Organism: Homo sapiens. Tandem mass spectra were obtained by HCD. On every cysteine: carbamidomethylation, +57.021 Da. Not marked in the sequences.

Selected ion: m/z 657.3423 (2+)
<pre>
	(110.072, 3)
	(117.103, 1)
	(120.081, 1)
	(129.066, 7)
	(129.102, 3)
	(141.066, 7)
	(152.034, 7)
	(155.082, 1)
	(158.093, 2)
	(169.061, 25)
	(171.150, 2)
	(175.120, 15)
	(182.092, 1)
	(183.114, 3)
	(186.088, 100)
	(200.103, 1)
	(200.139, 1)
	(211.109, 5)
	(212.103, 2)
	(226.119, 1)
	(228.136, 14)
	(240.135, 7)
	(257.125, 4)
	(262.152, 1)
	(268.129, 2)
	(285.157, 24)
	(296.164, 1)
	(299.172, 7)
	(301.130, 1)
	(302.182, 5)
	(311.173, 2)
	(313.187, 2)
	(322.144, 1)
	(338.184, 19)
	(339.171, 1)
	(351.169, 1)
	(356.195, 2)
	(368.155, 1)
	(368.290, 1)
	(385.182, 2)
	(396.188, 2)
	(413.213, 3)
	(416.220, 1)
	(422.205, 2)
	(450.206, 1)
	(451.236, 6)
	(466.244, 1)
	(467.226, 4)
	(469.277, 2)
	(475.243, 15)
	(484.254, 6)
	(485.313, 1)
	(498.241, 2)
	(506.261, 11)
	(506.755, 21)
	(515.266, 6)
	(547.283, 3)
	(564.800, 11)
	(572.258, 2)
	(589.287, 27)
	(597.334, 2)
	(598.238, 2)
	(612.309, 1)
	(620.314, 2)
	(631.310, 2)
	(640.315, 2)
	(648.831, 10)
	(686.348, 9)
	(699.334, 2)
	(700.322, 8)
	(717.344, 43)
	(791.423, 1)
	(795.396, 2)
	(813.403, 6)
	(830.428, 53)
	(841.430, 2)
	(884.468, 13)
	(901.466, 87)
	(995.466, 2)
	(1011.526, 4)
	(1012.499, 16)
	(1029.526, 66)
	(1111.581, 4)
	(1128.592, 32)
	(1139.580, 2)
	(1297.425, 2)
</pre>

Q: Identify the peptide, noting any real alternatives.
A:
* GQVQALQNHYR (prob. 0.99)

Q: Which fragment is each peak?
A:
175.120 y1
338.184 y2
475.243 y3
589.287 y4
717.344 y5
830.428 y6
901.466 y7
451.236 y7++
1029.526 y8
515.266 y8++
1128.592 y9
564.800 y9++
186.088 b2
285.157 b3
413.213 b4
484.254 b5
597.334 b6
572.258 y4-NH3
700.322 y5-NH3
813.403 y6-NH3
1012.499 y8-NH3
506.755 y8-NH3++
620.314 y10-NH3++
169.061 b2-NH3
268.129 b3-NH3
396.188 b4-NH3
466.244 b5-H2O
467.226 b5-NH3
158.093 a2
648.831 precursor-NH3++
200.103 internal QA
200.139 internal QV-CO
228.136 internal QV
299.172 internal VQA
301.130 internal HY
313.187 internal QAL
356.195 internal QVQ
110.072 imm(H)

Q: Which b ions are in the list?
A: b2, b3, b4, b5 and b6.

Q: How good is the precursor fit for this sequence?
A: Computed m/z 657.3391, giving +4.9 ppm error.

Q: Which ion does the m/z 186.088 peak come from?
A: For m/z 186.088, the assignment is b2: the first 2 residues (GQ), charge 1+.

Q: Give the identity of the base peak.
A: The ion b2 gives the peak at m/z 186.088; it corresponds to the first 2 residues (GQ), charge 1+.